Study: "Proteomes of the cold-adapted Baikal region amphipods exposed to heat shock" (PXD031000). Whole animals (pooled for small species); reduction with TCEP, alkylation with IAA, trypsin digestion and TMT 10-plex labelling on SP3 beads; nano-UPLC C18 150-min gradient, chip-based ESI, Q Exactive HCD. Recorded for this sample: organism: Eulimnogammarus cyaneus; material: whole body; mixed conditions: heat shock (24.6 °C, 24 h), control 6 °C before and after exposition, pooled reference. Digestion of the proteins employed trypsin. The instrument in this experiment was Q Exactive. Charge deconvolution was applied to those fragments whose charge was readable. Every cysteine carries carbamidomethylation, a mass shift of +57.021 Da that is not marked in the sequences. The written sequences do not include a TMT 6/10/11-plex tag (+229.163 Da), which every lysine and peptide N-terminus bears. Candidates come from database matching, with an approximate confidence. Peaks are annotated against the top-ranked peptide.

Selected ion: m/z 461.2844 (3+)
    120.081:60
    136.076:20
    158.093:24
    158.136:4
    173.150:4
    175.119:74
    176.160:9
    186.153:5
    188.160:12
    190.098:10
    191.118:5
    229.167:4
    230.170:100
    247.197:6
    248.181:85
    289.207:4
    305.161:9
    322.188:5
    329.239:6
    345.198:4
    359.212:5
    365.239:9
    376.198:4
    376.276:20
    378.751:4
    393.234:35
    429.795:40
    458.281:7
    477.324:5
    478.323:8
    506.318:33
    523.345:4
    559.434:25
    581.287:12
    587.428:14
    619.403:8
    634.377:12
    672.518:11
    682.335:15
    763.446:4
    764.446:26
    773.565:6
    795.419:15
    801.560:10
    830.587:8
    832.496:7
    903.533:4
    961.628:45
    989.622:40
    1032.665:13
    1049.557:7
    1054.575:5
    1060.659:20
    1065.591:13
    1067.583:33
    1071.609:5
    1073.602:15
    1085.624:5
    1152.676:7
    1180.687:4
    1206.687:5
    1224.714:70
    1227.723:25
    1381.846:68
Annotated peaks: 175.119 (y1), 322.188 (y2), 581.287 (y5), 682.335 (y6), 795.419 (y7), 587.428 (b1), 801.560 (b3), 429.795 (b4^2), 989.622 (b5), 1060.659 (b6), 158.093 (y1-NH3), 305.161 (y2-NH3), 376.198 (y3-NH3), 559.434 (a1), 672.518 (a2), 773.565 (a3), 961.628 (a5), 1032.665 (a6), 1381.846 (precursor), 120.081 (imm. F), 230.170 (tag ion)
Ranked matches:
  KLTGMAFR (secure)
Mods: only the fixed ones
Formula: C57[13C]8H110N14[15N]2O14S
Share of listed intensity explained: 52%
Bonds covered: 7 of 7
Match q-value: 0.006
Precursor neutral mass: 1380.831 Da